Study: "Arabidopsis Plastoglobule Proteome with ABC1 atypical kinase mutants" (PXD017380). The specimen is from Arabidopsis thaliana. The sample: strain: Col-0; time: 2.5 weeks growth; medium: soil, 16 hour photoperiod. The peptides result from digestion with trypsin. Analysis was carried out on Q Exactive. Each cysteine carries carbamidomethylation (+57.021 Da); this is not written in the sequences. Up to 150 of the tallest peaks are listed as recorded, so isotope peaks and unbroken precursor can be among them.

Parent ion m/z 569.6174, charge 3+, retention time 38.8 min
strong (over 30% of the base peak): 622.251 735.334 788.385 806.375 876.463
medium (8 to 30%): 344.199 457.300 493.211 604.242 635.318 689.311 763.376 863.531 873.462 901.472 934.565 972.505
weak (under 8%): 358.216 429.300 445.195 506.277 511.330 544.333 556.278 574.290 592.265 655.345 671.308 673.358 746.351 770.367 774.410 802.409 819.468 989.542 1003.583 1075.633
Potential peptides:
  VPFISEDIALECEGK [99%]
PTMs: only the fixed ones
Mass error: +4.1 ppm
Explained intensity: 63%
Bonds covered: 7 of 14
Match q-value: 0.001
Protein's organism: Arabidopsis thaliana
Order taken from the database: V1-F3, I4-E6, C12-K15
Labelled peaks: 788.385 b7, 735.334 y6, 622.251 y5, 806.375 y7, 493.211 y4, 901.472 b8, 604.242 y5-H2O, 972.505 b9, 344.199 b3, 358.216 internal PFI, 445.195 internal ISED, 673.358 b6, 655.345 b6-H2O, 770.367 b7-H2O, 574.290 internal PFISE